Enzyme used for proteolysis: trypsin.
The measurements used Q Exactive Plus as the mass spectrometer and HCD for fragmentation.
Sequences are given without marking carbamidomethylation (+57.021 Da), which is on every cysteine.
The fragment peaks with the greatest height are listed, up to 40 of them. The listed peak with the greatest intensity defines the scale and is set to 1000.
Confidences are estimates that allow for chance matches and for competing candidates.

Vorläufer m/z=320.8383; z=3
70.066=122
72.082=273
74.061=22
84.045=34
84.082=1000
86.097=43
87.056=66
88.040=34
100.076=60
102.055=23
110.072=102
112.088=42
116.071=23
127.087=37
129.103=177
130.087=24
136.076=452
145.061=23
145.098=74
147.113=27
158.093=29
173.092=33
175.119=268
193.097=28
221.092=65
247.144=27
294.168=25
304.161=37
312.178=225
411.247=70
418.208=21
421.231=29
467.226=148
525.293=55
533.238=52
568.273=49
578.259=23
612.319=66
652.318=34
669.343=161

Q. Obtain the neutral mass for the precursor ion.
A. It comes to 959.493 Da, via (m/z − 1.00728) × 3.

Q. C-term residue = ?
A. Residue: arginine (R).

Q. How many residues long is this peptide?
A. 8 amino acid residues.

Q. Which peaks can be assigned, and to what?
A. immonium V 72.082; immonium K-NH3 84.082; immonium N 87.056; immonium H 110.072; immonium R-NH3 112.088; immonium Y 136.076; int. GS 145.061; y1-NH3 158.093; y1 175.119; int. YG-CO 193.097; int. YG 221.092; y2-H2O 294.168; y2 312.178; y3 411.247; b4-H2O 418.208; y4 525.293; b5-NH3 533.238; y5 612.319; y6-NH3 652.318; y6 669.343

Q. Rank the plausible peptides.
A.
#1 KYGSNVHR (confidence 99%)